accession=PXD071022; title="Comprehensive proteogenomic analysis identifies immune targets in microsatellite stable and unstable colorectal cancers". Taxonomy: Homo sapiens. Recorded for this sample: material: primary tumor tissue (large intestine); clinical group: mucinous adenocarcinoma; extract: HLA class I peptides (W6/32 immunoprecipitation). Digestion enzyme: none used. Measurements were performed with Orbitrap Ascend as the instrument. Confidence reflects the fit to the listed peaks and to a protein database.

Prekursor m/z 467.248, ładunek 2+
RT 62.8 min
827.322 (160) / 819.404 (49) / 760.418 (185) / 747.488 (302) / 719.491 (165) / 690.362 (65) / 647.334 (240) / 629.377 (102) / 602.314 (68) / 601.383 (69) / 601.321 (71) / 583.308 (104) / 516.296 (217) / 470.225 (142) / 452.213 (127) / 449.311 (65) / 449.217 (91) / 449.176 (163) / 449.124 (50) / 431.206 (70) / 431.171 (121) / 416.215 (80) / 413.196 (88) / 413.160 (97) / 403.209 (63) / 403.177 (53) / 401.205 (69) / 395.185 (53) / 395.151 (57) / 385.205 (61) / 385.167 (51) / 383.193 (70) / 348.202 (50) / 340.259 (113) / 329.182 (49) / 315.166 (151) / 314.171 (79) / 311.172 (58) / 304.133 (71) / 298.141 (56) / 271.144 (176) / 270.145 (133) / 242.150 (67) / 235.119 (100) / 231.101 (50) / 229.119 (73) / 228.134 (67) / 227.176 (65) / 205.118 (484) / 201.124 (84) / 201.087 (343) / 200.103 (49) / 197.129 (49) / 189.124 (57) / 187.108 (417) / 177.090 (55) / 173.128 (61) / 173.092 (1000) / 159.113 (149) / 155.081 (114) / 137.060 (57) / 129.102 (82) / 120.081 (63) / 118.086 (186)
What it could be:
1. AEISSLQSV (prob. 0.99)
Calculated monoisotopic mass: 932.4815 Da
Share of listed intensity explained: 42%
Protein: Golgin subfamily A member 3 (GOLGA3, Q08378)
Location: 566-574
Neutral mass: 932.481 Da
Explained peaks:
  173.092 a2
  205.118 y2
  187.108 y2-H2O
  201.087 b2
  118.086 y1
  315.166 y3-H2O
  470.225 b5-H2O
  583.308 b6-H2O
  416.215 int. SSLQ
  314.171 b3
  601.321 b6
  383.193 b4-H2O
  401.205 b4
  602.314 y6-H2O
  311.172 int. SLQ-H2O
  329.182 int. SLQ